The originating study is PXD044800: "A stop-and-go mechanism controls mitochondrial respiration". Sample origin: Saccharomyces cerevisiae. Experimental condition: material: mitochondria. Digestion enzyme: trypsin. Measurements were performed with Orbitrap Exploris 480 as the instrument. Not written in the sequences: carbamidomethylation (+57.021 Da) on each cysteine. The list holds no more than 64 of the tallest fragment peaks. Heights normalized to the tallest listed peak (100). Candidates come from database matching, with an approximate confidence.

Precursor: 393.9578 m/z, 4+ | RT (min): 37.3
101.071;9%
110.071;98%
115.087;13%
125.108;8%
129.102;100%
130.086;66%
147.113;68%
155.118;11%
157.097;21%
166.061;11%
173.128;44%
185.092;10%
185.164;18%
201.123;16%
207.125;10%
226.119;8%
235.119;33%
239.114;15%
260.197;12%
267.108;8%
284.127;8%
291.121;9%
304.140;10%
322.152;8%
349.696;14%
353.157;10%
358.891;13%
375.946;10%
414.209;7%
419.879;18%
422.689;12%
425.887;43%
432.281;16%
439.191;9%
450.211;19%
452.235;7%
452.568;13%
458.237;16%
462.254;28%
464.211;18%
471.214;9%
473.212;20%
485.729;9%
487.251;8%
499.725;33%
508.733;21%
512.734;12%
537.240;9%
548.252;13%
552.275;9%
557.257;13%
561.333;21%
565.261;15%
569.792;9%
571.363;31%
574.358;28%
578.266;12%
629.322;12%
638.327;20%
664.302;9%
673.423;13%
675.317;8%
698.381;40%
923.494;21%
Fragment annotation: 129.102 -> y1-H2O | 110.071 -> imm(H) | 147.113 -> y1 | 130.086 -> y1-NH3 | 173.128 -> a2 | 425.887 -> y11^3 | 698.381 -> y6 | 235.119 -> int. PH | 462.254 -> y8^2 | 923.494 -> y8 | 157.097 -> int. SP-CO | 638.327 -> y11^2 | 450.211 -> int. PHTN | 201.123 -> b2 | 432.281 -> y4 | 458.237 -> y12^3 | 239.114 -> int. HT | 349.696 -> y6^2 | 629.322 -> y11-H2O^2 | 260.197 -> y2 | 207.125 -> int. PH-CO | 185.092 -> int. SP | 353.157 -> int. HTN | 304.140 -> int. SPH-H2O | 439.191 -> int. HETA | 664.302 -> int. PQHETA | 569.792 -> y10^2 | 101.071 -> imm(Q) | 226.119 -> int. PQ | 322.152 -> int. SPH | 267.108 -> int. HE | 675.317 -> int. PHTNPQ | 487.251 -> y13^3
Peptide matches: {"LSPHTNPQHETAIK": "99%"}
Modifications: none
Calculated monoisotopic mass: 1571.8056 Da
Bond coverage: 9 of 13
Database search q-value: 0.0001
Observed mass: 1571.802 Da
Order taken from the database: T5-N6, P7-Q8, H9-E10, T11-A12